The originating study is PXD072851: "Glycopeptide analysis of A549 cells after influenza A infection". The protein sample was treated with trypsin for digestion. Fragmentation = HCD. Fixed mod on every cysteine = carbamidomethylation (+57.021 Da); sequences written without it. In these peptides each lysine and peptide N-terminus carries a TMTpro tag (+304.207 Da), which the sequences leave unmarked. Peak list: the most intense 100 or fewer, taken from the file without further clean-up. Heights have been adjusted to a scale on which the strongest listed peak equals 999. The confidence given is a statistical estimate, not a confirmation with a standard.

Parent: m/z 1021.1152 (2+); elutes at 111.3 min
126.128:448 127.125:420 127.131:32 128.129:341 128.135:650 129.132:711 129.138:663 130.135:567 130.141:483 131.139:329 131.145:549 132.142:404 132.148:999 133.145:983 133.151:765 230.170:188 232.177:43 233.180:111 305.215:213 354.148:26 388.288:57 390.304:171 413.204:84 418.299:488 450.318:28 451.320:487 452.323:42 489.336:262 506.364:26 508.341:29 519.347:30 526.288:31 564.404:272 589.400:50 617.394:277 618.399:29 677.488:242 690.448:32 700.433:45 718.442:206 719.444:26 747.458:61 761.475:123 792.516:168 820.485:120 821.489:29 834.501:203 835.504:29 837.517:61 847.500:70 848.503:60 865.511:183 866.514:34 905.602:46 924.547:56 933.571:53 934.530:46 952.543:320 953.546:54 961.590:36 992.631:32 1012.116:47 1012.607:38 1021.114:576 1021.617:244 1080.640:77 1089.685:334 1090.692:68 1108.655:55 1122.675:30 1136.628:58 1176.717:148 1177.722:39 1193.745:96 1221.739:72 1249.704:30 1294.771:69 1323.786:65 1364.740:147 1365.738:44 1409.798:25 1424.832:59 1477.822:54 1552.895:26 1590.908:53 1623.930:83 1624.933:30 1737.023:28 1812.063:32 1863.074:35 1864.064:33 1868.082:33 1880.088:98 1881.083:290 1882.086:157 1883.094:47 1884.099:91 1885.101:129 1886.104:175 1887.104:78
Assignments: 451.320 (y1), 564.404 (y2), 677.488 (y3), 792.516 (y4), 905.602 (y5), 992.631 (y6), 1089.685 (y7), 1176.717 (y8), 1323.786 (y9), 1424.832 (y10), 1552.895 (y11), 1623.930 (y12), 418.299 (b1), 489.336 (b2), 617.394 (b3), 718.442 (b4), 865.511 (b5), 952.543 (b6), 1136.628 (b8), 1249.704 (b9), 1364.740 (b10), 1477.822 (b11), 1590.908 (b12), 700.433 (b4-H2O), 847.500 (b5-H2O), 934.530 (b6-H2O), 390.304 (a1), 589.400 (a3), 690.448 (a4), 837.517 (a5), 924.547 (a6), 1012.116 (precursor-H2O++), 1021.114 (precursor++), 413.204 (internal-PSID), 526.288 (internal-PSIDI), 305.215 (intact tag), 126.128 (tag reporter), 127.125 (tag reporter), 127.131 (tag reporter), 128.129 (tag reporter), 128.135 (tag reporter), 129.132 (tag reporter), 129.138 (tag reporter), 130.135 (tag reporter), 130.141 (tag reporter), 131.139 (tag reporter), 131.145 (tag reporter), 132.142 (tag reporter), 132.148 (tag reporter), 133.145 (tag reporter), 133.151 (tag reporter), 452.323 (y1 iso1), 618.399 (b3 iso1), 719.444 (b4 iso1), 848.503 (b5-H2O iso1), 866.514 (b5 iso1), 953.546 (b6 iso1), 1021.617 (precursor++ iso1), 1090.692 (y7 iso1), 1177.722 (y8 iso1), 1365.738 (b10 iso1), 1624.933 (y12 iso1)
ID: LAQTFSPSIDILK
Match confidence: secure
Modifications: only the fixed ones
Elemental formula: C82[13C]14H159N17[15N]4O26
Precursor mass error: +2.1 ppm
Share of listed intensity explained: 83%
Cleavages seen: 12 of 12
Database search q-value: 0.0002
Protein match: Threonine synthase-like 1 (THNSL1, Q8IYQ7)
Protein positions: 556-568
Species: Homo sapiens